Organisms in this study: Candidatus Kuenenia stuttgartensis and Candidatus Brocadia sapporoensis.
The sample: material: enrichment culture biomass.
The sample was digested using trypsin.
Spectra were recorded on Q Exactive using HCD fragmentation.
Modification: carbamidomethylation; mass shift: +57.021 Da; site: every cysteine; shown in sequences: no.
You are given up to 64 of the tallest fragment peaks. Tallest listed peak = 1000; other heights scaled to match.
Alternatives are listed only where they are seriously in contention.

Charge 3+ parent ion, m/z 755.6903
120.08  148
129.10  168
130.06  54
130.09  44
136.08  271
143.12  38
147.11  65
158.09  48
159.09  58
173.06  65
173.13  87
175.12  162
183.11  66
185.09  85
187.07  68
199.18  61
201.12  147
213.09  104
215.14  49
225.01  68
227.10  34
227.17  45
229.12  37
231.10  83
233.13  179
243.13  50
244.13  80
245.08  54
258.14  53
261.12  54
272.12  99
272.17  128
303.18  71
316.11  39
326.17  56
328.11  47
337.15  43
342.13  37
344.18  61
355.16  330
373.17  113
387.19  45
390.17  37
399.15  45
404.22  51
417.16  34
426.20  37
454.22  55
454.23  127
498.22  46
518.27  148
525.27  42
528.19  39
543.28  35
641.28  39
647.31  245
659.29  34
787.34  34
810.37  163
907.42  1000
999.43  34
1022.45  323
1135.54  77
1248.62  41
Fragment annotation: 175.12 is y1+ +R | 303.18 is y3+ +GA | 404.22 is y4+ +T | 518.27 is y5+ +N | 647.31 is y6+ +E | 810.37 is y7+ +Y | 907.42 is y8+ +P | 454.22 is y8++ | 1022.45 is y9+ +D | 1135.54 is y10+ +I | 1248.62 is y11+ +L | 173.06 is b2+ +DG | 272.12 is b3+ +V | 373.17 is b4+ +T | 543.28 is b6+ +VA | 787.34 is b8+ +DE | 158.09 is y1-NH3+ | 355.16 is b4-H2O+ | 454.23 is b5-H2O+ | 525.27 is b6-H2O+ | 999.43 is b10-H2O+ | 244.13 is a3+ | 173.13 is int. VT-CO | 183.11 is int. VT-H2O | 185.09 is int. DP-CO | 187.07 is int. AD | 199.18 is int. LI-CO | 201.12 is int. VT | 213.09 is int. DP | 215.14 is int. EL-CO | 227.17 is int. LI | 229.12 is int. ID | 231.10 is int. ET | 233.13 is int. PY-CO | 243.13 is int. EL | 245.08 is int. DE | 258.14 is int. GVT | 261.12 is int. PY | 316.11 is int. ADE | 326.17 is int. IDP | 344.18 is int. TEL | 387.19 is int. TVAD | 390.17 is int. PYE | 417.16 is int. ADET | 136.08 is imm Y
ID: DGVTVADETELIDPYENTGAR
Reliability: almost certain, 99%
Not ruled out: none
Modified residues: none; Elemental formula: C95H149N25O39; Intensity explained: 81%; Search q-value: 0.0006